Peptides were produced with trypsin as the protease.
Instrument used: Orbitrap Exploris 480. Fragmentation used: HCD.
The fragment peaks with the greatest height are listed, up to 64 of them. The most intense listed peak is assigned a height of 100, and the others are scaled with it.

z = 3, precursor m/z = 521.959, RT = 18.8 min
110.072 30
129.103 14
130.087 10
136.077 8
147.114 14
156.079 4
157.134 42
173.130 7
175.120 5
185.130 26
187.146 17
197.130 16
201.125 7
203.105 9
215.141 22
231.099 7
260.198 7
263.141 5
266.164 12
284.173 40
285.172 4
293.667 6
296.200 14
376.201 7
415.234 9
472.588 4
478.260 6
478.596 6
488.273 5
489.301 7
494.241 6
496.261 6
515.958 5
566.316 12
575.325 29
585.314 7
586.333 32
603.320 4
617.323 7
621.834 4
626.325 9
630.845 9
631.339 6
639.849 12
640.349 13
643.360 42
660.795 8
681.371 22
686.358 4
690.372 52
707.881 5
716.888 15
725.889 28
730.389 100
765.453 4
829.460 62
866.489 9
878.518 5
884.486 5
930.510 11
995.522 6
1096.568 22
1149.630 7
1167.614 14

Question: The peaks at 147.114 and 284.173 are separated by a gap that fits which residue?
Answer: The separation is 137.059, consistent with histidine (H) at residue mass 137.059.

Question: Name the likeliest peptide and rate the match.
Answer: LATEGDVIRLPDHK (0.99)

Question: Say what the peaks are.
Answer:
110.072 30 Imm-H
129.103 14 y1-H2O
130.087 10 y1-NH3
136.077 8 unknown
147.114 14 y1
156.079 4 unknown
157.134 42 a2
173.130 7 unknown
175.120 5 unknown
185.130 26 b2
187.146 17 unknown
197.130 16 unknown
201.125 7 unknown
203.105 9 int(TE-CO)
215.141 22 unknown
231.099 7 int(TE)
260.198 7 unknown
263.141 5 unknown
266.164 12 y2-H2O
284.173 40 y2
285.172 4 unknown
293.667 6 unknown
296.200 14 unknown
376.201 7 unknown
415.234 9 unknown
472.588 4 unknown
478.260 6 b9 2+
478.596 6 unknown
488.273 5 unknown
489.301 7 y8 2+
494.241 6 unknown
496.261 6 y4
515.958 5 prec-H2O 3+
566.316 12 y10-H2O 2+
575.325 29 y10 2+
585.314 7 unknown
586.333 32 unknown
603.320 4 unknown
617.323 7 unknown
621.834 4 unknown
626.325 9 unknown
630.845 9 y11-H2O 2+
631.339 6 y11-NH3 2+
639.849 12 y11 2+
640.349 13 y11 2+ 13C
643.360 42 unknown
660.795 8 unknown
681.371 22 y12-H2O 2+
686.358 4 unknown
690.372 52 y12 2+
707.881 5 unknown
716.888 15 y13-H2O 2+
725.889 28 y13 2+
730.389 100 unknown
765.453 4 unknown
829.460 62 unknown
866.489 9 unknown
878.518 5 y7
884.486 5 unknown
930.510 11 unknown
995.522 6 unknown
1096.568 22 unknown
1149.630 7 y10
1167.614 14 unknown
Further peaks fit a co-eluting peptide: LTVSGPLGGSR, 2+, precursor 522.30. Ions: y1 = 175.120, b2 = 215.141, y6 = 586.333, y7 = 643.360, y8 = 730.389, y9 = 829.460, y10 = 930.510